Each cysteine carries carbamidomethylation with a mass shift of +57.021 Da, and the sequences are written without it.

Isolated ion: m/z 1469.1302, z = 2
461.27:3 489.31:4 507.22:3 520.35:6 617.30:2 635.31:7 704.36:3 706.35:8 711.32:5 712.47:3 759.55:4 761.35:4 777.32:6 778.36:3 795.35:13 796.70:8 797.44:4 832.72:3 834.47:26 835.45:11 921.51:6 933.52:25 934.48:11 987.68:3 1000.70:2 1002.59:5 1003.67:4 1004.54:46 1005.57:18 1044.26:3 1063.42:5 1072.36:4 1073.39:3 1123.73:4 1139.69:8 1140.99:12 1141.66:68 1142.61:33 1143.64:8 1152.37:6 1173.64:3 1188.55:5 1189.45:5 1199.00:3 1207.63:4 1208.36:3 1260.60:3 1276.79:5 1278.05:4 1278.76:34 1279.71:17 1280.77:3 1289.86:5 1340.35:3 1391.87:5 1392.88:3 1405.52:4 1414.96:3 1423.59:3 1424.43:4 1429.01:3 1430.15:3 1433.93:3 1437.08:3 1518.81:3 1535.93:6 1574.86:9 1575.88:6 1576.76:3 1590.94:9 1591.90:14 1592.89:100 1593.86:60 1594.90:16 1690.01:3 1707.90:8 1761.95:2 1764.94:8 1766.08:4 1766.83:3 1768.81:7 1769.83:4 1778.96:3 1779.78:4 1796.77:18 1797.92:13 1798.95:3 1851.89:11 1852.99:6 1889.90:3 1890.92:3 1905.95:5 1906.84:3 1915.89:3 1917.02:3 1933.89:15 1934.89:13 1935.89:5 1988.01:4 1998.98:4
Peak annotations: 520.35 is y4; 706.35 is y5 +W; 834.47 is y7 +GA; 933.52 is y8 +V; 1004.54 is y9 +A; 1141.66 is y10 +H; 1278.76 is y11 +H; 1391.87 is y12 +L; 1535.93 is y14 +SG; 1592.89 is y15 +G; 1707.90 is y16 +D; 1764.94 is y17 +G; 1851.89 is y18 +S; 1998.98 is y19 +F; 507.22 is b4; 635.31 is b5 +Q; 795.35 is b6 +C; 1173.64 is b10; 1796.77 is b17; 1933.89 is b18 +H; 1260.60 is y11-18; 1518.81 is y14-17; 1574.86 is y15-18; 489.31 is b4-18; 617.30 is b5-18; 921.51 is b8-18; 1915.89 is b18-18; 1768.81 is a17; 934.48 is y8+i; 1005.57 is y9+i; 1142.61 is y10+i; 1279.71 is y11+i; 1392.88 is y12+i; 1593.86 is y15+i; 1766.08 is y17+i; 1797.92 is b17+i; 1852.99 is y18+i; 1917.02 is b18-18+i; 1934.89 is b18+i
Interpretation: [Gln->pyro-Glu]-QFTFQCGSFSGDGSGLHHAVGAWDETR (99%)
Modifications: cyclisation to pyroglutamate on the N-terminus
Monoisotopic mass: 2936.2573 Da
Error: -3.9 ppm
Bond coverage: 17 of 26
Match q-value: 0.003
Source protein: Lipoprotein (MXAN_2710, Q1D8U6)
Position in protein: 153-179
Order not fixed by the main ion series: Q1-F4, G7-S8, S14-G15, G21-A22, D24-R27

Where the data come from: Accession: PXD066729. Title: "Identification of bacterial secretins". The study identifies the proteins forming slime-secreting nozzle structures in gliding myxobacteria and cyanobacteria. Nozzle-enriched fractions from cell envelopes of Myxococcus xanthus and several filamentous cyanobacteria were purified by density gradients and analysed by mass spectrometry to identify PilQ/GspD family secretins. Experimental condition: material: cell envelope. The sample was digested using trypsin. The peptide ions were fragmented by CID; the mass spectrometer was LTQ Orbitrap Elite. Fragment m/z values are accurate only to about 0.5.